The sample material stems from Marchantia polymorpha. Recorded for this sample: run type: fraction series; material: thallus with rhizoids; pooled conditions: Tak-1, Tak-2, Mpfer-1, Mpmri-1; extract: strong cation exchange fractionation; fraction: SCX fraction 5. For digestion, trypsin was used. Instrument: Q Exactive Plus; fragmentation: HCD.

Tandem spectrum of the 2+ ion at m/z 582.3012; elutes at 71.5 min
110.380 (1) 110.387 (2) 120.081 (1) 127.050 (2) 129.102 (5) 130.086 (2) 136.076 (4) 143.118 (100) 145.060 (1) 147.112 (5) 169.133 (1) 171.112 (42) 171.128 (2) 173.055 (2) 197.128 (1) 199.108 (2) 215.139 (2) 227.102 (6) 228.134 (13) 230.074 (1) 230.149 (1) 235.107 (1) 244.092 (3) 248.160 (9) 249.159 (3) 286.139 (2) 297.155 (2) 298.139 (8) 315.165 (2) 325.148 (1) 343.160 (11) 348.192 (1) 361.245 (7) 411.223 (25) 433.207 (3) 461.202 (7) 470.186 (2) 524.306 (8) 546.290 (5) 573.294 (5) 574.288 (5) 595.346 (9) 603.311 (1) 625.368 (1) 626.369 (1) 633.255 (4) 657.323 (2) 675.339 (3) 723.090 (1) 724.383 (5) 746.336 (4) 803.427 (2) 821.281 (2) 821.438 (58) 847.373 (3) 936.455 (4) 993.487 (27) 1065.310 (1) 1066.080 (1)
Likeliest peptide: GLGDPEAYLTK
Confidence: 99%
Modified residues: none; Theoretical neutral mass: 1162.5870 Da
Ions assigned:
- y1-H2O, 129.10
- y1-NH3, 130.09
- Y immonium, 136.08
- a2, 143.12
- int GD-CO, 145.06
- y1, 147.11
- b2, 171.11
- int GD, 173.06
- int LT-H2O, 197.13
- int PE-CO, 199.11
- int LT, 215.14
- int PE, 227.10
- b3, 228.13
- y2-H2O, 230.15
- int AY, 235.11
- y2, 248.16
- int LGD, 286.14
- int PEA, 298.14
- a4, 315.17
- b4-H2O, 325.15
- b4, 343.16
- int AYL, 348.19
- y3, 361.25
- y7^2, 411.22
- int PEAY, 461.20
- y4, 524.31
- precursor-H2O^2, 573.29
- int PEAYL, 574.29
- y5, 595.35
- y6, 724.38
- y7-H2O, 803.43
- y7, 821.44
- y9, 993.49